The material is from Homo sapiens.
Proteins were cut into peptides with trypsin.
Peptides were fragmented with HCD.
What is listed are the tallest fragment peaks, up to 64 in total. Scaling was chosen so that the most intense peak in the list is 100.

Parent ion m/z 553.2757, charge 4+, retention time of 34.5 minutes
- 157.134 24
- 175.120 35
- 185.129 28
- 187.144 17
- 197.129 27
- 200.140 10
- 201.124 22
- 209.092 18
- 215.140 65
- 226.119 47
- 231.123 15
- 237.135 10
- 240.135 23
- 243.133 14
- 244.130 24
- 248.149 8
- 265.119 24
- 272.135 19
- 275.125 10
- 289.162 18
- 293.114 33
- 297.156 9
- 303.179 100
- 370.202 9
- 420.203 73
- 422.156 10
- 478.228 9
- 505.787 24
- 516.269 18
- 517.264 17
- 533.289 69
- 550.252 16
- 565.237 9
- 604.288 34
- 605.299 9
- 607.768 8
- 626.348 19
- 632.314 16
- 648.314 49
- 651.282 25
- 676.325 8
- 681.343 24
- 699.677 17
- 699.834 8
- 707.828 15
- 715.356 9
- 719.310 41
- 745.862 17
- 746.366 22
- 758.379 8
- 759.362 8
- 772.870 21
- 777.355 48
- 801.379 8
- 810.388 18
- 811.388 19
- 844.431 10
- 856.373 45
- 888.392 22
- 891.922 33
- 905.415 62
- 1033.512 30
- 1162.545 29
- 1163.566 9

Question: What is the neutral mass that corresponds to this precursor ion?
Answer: 2209.074 Da, where the mass equals 4 times (m/z − 1.00728).

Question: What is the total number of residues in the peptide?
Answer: The peptide has 18 residues.

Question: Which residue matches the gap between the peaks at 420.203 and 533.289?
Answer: The gap is 113.086, which matches leucine or isoleucine (L/I), residue mass 113.084.

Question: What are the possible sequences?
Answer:
* LADKYEEAKEKQEDIMNR: 99%

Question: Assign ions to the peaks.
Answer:
* 157.134 = a2
* 175.120 = y1
* 185.129 = b2
* 200.140 = internal-AK
* 244.130 = internal-DK
* 265.119 = internal-YE-CO
* 272.135 = y2-NH3
* 289.162 = y2
* 293.114 = internal-YE
* 420.203 = y3
* 422.156 = internal-YEE
* 478.228 = internal-ADKY
* 517.264 = y8 2+
* 533.289 = y4
* 550.252 = internal-KYEE
* 648.314 = y5
* 681.343 = y11 2+
* 745.862 = y12 2+
* 746.366 = y12 2+ 13C
* 777.355 = y6
* 801.379 = y13-H2O 2+
* 810.388 = y13 2+
* 888.392 = y7-NH3
* 891.922 = y14 2+
* 905.415 = y7
* 1033.512 = y8
* 1162.545 = y9

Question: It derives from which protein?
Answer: Nuclear pore complex protein Nup88 (NUP88, Q99567), residues 622 to 639.

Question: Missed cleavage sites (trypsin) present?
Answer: Cleavage did not occur after K4, K9 and K11; the total is 3.